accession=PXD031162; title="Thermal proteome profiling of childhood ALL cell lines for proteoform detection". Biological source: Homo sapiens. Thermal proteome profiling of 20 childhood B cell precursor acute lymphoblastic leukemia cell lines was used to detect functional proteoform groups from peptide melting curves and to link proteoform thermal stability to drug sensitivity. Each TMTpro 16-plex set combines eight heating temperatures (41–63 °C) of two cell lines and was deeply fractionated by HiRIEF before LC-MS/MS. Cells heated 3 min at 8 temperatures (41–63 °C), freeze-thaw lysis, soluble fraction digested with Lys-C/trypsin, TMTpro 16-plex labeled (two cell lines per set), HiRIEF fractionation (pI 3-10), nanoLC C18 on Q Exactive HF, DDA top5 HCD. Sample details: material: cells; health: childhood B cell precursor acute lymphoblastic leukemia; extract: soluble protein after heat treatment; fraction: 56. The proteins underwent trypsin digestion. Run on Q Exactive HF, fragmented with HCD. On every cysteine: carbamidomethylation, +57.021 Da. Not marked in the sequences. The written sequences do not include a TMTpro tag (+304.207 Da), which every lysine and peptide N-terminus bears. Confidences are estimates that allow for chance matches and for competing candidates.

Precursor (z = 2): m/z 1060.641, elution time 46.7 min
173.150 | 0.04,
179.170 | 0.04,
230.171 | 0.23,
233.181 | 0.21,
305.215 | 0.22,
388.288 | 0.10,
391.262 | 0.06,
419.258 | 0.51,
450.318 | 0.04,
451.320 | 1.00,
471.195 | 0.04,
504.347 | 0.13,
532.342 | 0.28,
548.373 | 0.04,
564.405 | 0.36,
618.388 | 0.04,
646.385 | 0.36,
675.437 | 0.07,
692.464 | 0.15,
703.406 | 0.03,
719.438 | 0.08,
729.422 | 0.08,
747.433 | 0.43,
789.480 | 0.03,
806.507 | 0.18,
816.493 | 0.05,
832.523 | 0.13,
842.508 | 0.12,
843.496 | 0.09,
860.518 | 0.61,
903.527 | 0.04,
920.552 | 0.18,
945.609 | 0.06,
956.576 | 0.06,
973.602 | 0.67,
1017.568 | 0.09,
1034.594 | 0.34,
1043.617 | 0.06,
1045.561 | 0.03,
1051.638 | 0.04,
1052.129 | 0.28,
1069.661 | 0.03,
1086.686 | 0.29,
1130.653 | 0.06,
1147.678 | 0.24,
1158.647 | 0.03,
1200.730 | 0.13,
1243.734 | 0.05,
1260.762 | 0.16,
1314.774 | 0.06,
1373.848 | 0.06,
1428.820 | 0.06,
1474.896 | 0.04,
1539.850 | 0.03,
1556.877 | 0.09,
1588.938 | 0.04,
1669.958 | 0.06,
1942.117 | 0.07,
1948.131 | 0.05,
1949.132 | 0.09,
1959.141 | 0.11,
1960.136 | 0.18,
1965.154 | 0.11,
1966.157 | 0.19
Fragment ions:
- 451.320: y1
- 973.602: b6
- 860.518: b5
- 419.258: b1
- 747.433: b4
- 564.405: y2
- 646.385: b3
- 1034.594: y6
- 1086.686: b7
- 532.342: b2
- 1052.129: prec-NH3 2+
- 1147.678: y7
- 305.215: whole tag
- 920.552: y5
- 806.507: y4
- 1260.762: y8
- 692.464: y3
- 832.523: a5
- 1200.730: b8
- 504.347: a2
- 842.508: b5-H2O
- 1017.568: y6-NH3
- 1556.877: b11
- 843.496: b5-NH3
- 719.438: a4
- 729.422: b4-H2O
- 675.437: y3-NH3
- 1130.653: y7-NH3
- 1428.820: b10
- 1314.774: b9
- 1669.958: b12
- 391.262: a1
- 956.576: b6-NH3
- 1373.848: y9
- 945.609: a6
- 1243.734: y8-NH3
- 903.527: y5-NH3
- 618.388: a3
- 1051.638: prec-H2O 2+
- 1474.896: y10
- 1588.938: y11
- 471.195: internal NNNQ
- 1069.661: b7-NH3
- 789.480: y4-NH3
- 1539.850: b11-NH3
Sequence: NLNTLLLNNNQIK
ID confidence: confident
Modified residues: only the fixed ones
Molecular formula: C81[13C]14H164N22[15N]4O27
Explained intensity: 82%
Bond coverage: 12 of 12
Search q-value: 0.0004
Source protein: Peroxidasin homolog (PXDN, Q92626)
Position in protein: 87-99